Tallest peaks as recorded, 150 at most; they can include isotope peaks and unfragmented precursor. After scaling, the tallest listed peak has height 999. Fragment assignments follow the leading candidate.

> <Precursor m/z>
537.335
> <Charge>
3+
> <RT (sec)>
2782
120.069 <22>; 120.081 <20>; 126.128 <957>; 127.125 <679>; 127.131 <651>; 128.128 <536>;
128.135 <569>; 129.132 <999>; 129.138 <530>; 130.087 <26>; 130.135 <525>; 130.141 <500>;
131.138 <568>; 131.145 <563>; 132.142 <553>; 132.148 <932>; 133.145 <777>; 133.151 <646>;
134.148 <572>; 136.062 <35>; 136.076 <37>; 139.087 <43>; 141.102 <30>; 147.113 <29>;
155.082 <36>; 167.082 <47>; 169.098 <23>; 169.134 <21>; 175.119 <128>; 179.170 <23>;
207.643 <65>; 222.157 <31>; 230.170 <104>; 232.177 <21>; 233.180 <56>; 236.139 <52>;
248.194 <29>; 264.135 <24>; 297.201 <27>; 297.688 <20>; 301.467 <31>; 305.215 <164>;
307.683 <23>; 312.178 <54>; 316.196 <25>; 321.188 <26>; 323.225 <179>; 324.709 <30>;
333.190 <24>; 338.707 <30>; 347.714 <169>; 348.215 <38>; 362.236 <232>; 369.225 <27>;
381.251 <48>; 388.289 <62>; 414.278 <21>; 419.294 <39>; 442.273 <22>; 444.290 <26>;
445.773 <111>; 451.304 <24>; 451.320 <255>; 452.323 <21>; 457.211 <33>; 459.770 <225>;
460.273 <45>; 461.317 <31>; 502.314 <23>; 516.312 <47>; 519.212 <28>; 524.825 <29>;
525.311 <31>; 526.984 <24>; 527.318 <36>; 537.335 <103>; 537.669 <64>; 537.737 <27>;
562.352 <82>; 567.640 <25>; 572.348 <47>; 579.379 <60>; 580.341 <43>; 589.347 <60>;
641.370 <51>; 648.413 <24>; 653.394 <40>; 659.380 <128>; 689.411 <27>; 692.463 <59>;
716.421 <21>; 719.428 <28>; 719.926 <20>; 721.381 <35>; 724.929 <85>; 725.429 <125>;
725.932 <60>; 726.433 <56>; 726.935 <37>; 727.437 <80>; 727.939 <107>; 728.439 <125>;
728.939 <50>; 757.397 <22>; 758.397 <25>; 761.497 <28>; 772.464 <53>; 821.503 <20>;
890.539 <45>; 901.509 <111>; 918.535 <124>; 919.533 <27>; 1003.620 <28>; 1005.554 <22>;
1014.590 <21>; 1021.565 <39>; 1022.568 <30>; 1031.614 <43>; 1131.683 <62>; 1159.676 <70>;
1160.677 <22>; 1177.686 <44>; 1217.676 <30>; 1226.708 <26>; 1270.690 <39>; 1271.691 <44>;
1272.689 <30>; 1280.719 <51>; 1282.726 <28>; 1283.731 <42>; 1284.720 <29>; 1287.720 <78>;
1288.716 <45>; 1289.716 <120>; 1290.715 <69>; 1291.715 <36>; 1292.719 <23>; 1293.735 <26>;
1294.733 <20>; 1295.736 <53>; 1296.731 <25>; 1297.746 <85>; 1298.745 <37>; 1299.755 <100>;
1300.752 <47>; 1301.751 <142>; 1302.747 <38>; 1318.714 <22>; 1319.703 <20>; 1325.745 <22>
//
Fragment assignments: reporter ion (126.13), reporter ion (127.13), reporter ion (127.13), reporter ion (128.13), reporter ion (128.14), reporter ion (129.13), reporter ion (129.14), reporter ion (130.14), reporter ion (130.14), reporter ion (131.14), reporter ion (131.15), reporter ion (132.14), reporter ion (132.15), reporter ion (133.15), reporter ion (133.15), reporter ion (134.15), whole tag (305.22), b_3++ (338.71), y_1 (451.32), y_1 iso1 (452.32), b_5++ (459.77), b_5++ iso1 (460.27), b_1 (461.32), y_6-H2O++ (502.31), b_6++ (516.31), precursor+++ (537.34), precursor+++ iso1 (537.67), y_2-NH3 (562.35), b_2-NH3 (572.35), y_2 (579.38), b_7++ (580.34), a_3 (648.41), b_3-NH3 (659.38), y_3 (692.46), b_4-NH3 (772.46), y_4 (821.50), a_5 (890.54), b_5-NH3 (901.51), b_5 (918.54), b_5 iso1 (919.53), y_6-H2O (1003.62), b_6-NH3 (1014.59), b_6 (1031.61), a_7 (1131.68), b_7 (1159.68), b_7 iso1 (1160.68)
First choice: (tmtpro)-RQSLELQK(tmtpro) (strong)
Mods: a TMTpro tag on the N-terminus and a TMTpro tag on K8
Calculated monoisotopic mass: 1608.9808 Da
Share of listed intensity explained: 72%
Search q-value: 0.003
From protein: Tyrosine-protein kinase BAZ1B (Baz1b, Q9Z277)
Position in protein: 1336-1343
Species: Mus musculus

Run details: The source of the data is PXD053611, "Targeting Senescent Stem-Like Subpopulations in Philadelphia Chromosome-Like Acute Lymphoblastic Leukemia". Taxonomy: Mus musculus. Sample conditions: run type: fraction series; material: leukemia cells from xenograft; health: CRLF2-rearranged Ph-like B-cell acute lymphoblastic leukemia; treatment: ruxolitinib in vivo; extract: TiO2 phosphopeptide enrichment; mixed channels: ruxolitinib 0, 3, 7, 28, 56 days in two xenograft models; fraction: 12. Peptides were generated by digestion with trypsin. Fragmentation by HCD; spectra measured on Q Exactive HF.